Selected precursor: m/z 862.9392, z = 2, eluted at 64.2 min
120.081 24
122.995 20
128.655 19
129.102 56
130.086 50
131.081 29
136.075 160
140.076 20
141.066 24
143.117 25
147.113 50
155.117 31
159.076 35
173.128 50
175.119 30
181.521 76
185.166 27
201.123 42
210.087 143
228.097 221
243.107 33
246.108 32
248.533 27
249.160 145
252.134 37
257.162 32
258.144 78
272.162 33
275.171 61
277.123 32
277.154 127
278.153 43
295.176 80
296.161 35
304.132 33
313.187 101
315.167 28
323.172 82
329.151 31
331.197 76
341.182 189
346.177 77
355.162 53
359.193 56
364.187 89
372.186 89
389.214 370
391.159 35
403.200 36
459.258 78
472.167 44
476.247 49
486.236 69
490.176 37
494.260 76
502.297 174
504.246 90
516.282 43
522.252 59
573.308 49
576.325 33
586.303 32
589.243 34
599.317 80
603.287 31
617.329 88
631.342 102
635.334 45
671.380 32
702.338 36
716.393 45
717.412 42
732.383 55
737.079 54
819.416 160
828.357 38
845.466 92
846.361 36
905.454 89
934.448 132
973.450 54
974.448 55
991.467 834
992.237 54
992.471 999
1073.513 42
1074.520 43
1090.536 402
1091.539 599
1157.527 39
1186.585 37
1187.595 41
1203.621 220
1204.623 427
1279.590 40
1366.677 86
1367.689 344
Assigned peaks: y1 +K = 147.11 | y2 +Q = 275.17 | y3 +N = 389.21 | y4 +I = 502.30 | y5 +E = 631.34 | y6 +T = 732.38 | y7 +S = 819.42 | y8 +D = 934.45 | y9 +G = 991.47 | y10 +V = 1090.54 | y11 +L = 1203.62 | y12 +Y = 1366.68 | b2 +GT = 159.08 | b3 +S = 246.11 | b4 +I = 359.19 | b5 +Y = 522.25 | b6 +L = 635.33 | y1-H2O = 129.10 | y1-NH3 = 130.09 | y2-H2O = 257.16 | y2-NH3 = 258.14 | y3-NH3 = 372.19 | y9-H2O = 973.45 | y9-NH3 = 974.45 | y10-NH3 = 1073.51 | y11-NH3 = 1186.59 | b2-H2O = 141.07 | b3-H2O = 228.10 | b4-H2O = 341.18 | b5-H2O = 504.25 | b6-H2O = 617.33 | b7-H2O = 716.39 | a2 = 131.08 | a4 = 331.20 | a5 = 494.26 | int(SI-CO) = 173.13 | int(SI) = 201.12 | int(NQ) = 243.11 | int(IY-CO) = 249.16 | int(IY) = 277.15 | int(SIY-H2O) = 346.18 | int(SIY) = 364.19 | imm. Y = 136.08 | y9 13C = 992.47 | y10-NH3 13C = 1074.52 | y11-NH3 13C = 1187.60
Proposed sequence: GTSIYLVGDSTEINQK - 99%
Mods: none
Molecular formula: C74H121N19O28
Mass error: +0.6 ppm
Share of listed intensity explained: 63%
Cleavages seen: 14 of 15
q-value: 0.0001
Protein's organism: Pisum sativum

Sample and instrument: The sample was prepared from Lathyrus oleraceus. The sample: material: chloroplast membrane fraction; extract: sucrose gradient membrane fraction, in-gel tryptic digest. The proteins had been digested by trypsin. The instrument was Orbitrap Eclipse.